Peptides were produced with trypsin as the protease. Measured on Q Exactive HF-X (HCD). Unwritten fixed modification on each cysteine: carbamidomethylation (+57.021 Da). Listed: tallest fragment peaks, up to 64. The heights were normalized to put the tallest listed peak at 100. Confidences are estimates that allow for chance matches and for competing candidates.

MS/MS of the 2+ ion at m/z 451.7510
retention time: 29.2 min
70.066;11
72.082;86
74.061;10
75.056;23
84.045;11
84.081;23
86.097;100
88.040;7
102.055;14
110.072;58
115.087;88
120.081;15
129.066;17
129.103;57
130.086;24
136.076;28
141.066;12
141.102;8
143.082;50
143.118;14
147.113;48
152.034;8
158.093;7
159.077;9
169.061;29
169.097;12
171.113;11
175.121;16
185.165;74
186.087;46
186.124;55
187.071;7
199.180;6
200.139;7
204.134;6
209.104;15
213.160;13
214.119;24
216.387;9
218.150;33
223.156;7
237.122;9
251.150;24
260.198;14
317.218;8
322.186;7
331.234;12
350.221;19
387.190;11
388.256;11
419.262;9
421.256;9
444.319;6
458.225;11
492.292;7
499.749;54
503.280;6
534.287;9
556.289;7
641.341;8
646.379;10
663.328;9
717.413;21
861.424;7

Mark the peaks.
ion	m/z
Imm-Q-NH3	84.045
Imm-K-NH3	84.081
Imm-L/I	86.097
Imm-D	88.040
y1-H2O	129.103
y1-NH3	130.086
y1	147.113
a2	158.093
b2-NH3	169.061
b2	186.087
y2	260.198
y3	331.234
internal ASDI	387.190
y4	444.319
y6	646.379
y7	717.413

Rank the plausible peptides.
GQASDIAIK (almost certain)